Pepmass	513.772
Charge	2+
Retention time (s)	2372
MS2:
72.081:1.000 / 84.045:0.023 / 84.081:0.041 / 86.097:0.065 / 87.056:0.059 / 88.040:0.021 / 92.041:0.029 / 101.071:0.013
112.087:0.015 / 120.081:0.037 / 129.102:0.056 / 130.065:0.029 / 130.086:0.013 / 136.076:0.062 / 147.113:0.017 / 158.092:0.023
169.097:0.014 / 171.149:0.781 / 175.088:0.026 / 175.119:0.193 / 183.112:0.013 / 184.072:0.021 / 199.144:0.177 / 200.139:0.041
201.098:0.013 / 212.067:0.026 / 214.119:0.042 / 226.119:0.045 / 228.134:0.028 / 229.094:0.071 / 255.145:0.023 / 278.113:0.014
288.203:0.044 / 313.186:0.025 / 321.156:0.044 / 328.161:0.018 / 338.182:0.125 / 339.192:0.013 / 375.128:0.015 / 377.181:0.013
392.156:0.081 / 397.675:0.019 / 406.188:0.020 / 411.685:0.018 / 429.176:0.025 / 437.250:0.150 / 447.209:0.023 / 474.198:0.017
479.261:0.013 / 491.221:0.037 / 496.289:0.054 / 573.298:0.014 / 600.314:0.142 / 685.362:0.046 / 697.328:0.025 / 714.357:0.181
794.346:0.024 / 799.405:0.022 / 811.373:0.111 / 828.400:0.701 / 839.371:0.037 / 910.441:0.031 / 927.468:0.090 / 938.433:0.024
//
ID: VVNNYVYR
P(correct): 99%
Chemical formula: C47H71N13O13
Theoretical neutral mass: 1025.5294 Da
Share of listed intensity explained: 81%
Organism: Segatella baroniae
Assigned peaks:
- 175.119: y1
- 338.182: y2
- 437.250: y3
- 600.314: y4
- 714.357: y5
- 828.400: y6
- 927.468: y7
- 199.144: b2
- 313.186: b3
- 158.092: y1-NH3
- 321.156: y2-NH3
- 697.328: y5-NH3
- 811.373: y6-NH3
- 406.188: y6-NH3^2+
- 910.441: y7-NH3
- 171.149: a2
- 201.098: NN-CO internal
- 214.119: VN internal
- 229.094: NN internal
- 278.113: NY internal
- 328.161: VNN internal
- 377.181: NYV internal
- 392.156: NNY internal
- 491.221: VNNY internal
- 72.081: imm V
- 87.056: imm N
- 112.087: imm R-NH3
- 136.076: imm Y

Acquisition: The sample is from Segatella baroniae B14. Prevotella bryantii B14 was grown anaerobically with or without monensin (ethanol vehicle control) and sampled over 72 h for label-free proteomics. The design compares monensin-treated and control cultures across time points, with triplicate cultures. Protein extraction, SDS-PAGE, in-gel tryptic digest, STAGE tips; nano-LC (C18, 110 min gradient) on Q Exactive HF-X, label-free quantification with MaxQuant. Experimental condition: strain: B14; material: cells; medium: M2-B. Digestion of the proteins employed trypsin. Fragmented using HCD.